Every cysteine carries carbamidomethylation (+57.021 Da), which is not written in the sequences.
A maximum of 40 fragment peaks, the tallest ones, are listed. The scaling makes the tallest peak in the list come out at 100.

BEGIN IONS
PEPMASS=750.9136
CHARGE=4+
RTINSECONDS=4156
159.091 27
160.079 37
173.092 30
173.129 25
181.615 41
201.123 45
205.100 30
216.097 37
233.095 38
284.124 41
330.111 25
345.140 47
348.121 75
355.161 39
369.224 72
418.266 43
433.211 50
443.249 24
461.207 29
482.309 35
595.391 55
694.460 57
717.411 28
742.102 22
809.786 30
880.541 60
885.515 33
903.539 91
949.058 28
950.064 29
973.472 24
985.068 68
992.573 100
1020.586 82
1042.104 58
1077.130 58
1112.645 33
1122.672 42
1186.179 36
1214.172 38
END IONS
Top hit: MTDIITNEVSGADLKQLVNKLALDSIAK
Confidence: high
Mods: none
Chemical formula: C130H226N34O44S
Calculated mass: 2999.6213 Da
Mass error: +1.3 ppm
Intensity explained: 41%
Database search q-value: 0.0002
Protein match: Small ribosomal subunit protein eS1 (RpS3A, P55830)
Position in protein: 171-198
Organism: Drosophila melanogaster
Neutral mass: 2999.625 Da
Stretches of unproven order: M1-T2, T6-E8, G11-L21, A22-D24, S25-K28
Peak annotations:
ion	m/z
y2-NH3	201.123
a2	205.100
internal SGA	216.097
b2	233.095
b3-H2O	330.111
internal TNE	345.140
b3	348.121
y4	418.266
a4	433.211
internal TDII	443.249
b4	461.207
y7	717.411
y23^3	809.786
y18^2	949.058
y19^2	992.573
y20^2	1042.104
y23^2	1214.172
Probably mixed in: EATACTFALAYGSAVKQINKWVLLPPR, 4+, precursor 751.91. Ions: y3 369.224, y4 482.309, y5 595.391, y6 694.460, y7 880.541, y9 1122.672

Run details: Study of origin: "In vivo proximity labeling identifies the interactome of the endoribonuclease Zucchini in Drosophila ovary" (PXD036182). The origin of the sample is Drosophila melanogaster. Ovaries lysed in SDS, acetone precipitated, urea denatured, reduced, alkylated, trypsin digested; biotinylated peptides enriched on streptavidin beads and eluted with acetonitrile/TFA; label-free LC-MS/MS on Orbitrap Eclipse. Recorded for this sample: material: ovary; extract: streptavidin-enriched biotinylated peptides. The protein sample was treated with trypsin for digestion. Recorded with HCD fragmentation (instrument: Orbitrap Eclipse).